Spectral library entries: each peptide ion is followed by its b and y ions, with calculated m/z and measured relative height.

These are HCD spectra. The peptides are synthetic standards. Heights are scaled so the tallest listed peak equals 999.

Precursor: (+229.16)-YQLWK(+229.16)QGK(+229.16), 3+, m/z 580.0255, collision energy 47
(376.276 200) y1
(393.234 649) b1
(433.297 519) y2
(459.810 30) y4^2
(521.292 999) b2
(552.850 80) y5^2
(561.356 440) y3
(589.360 70) b5^2
(609.392 50) y6^2
(634.376 460) b3
(681.900 20) b7^2
(820.456 170) b4
(918.614 40) y4
(1104.693 40) y5

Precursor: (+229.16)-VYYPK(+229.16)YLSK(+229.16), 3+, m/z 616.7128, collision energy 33
(329.239 480) b1
(376.276 270) y1
(463.308 270) y2
(492.302 290) b2
(548.860 40) y5^2
(555.342 220) b5^2
(576.392 160) y3
(597.387 999) y6^2
(636.873 170) b6^2
(655.365 340) b3
(678.918 390) y7^2
(693.415 180) b7^2
(736.931 90) b8^2
(739.455 150) y4
(760.450 609) y8^2
(1193.766 70) y6

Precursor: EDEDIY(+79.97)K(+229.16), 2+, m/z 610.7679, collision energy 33
(245.077 210) b2
(374.119 30) b3
(376.276 410) y1
(424.212 80) y4^2
(489.146 80) b4
(619.305 999) y2
(732.389 170) y3
(847.416 150) y4
(976.459 10) y5